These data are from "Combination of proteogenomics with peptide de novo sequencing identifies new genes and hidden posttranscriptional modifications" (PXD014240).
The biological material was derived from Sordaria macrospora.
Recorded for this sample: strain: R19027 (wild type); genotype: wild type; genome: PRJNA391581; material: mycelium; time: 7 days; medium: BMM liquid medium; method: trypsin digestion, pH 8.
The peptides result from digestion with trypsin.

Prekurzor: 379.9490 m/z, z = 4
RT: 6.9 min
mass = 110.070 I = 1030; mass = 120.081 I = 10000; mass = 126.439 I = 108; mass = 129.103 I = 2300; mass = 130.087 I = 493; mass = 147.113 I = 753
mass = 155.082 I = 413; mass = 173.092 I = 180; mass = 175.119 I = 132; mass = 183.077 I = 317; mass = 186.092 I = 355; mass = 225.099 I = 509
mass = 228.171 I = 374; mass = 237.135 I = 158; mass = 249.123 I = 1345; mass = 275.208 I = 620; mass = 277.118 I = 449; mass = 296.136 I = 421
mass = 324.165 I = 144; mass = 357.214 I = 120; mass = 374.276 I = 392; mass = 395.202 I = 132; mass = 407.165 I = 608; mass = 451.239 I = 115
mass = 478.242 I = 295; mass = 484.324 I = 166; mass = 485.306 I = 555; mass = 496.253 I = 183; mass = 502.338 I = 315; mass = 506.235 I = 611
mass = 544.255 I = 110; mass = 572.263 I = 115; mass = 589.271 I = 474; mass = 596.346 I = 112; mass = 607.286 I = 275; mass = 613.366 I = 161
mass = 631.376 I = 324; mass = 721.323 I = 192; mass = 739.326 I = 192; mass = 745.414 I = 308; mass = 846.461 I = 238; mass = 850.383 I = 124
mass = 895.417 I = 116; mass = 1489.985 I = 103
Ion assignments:
* 147.113 = y1 +K
* 275.208 = y2 +K
* 374.276 = y3 +V
* 502.338 = y4 +Q
* 631.376 = y5 +E
* 745.414 = y6 +N
* 846.461 = y7 +T
* 277.118 = b2 +FE
* 572.263 = b10++
* 129.103 = y1-H2O
* 130.087 = y1-NH3
* 484.324 = y4-H2O
* 485.306 = y4-NH3
* 613.366 = y5-H2O
* 249.123 = a2
* 225.099 = internal-SH
* 228.171 = internal-VK
* 237.135 = internal-HV
* 296.136 = internal-ASH
* 324.165 = internal-SHV
* 395.202 = internal-ASHV
* 110.070 = imm. H
* 120.081 = imm. F
Interpretation: FEASHVTNEQVKK
Assignment confidence: 99%
Modified residues: none
Elemental formula: C66H105N19O22
Protein: Catalase (SMACR_06468, A0A8S8ZN54)
Measured neutral mass: 1515.767 Da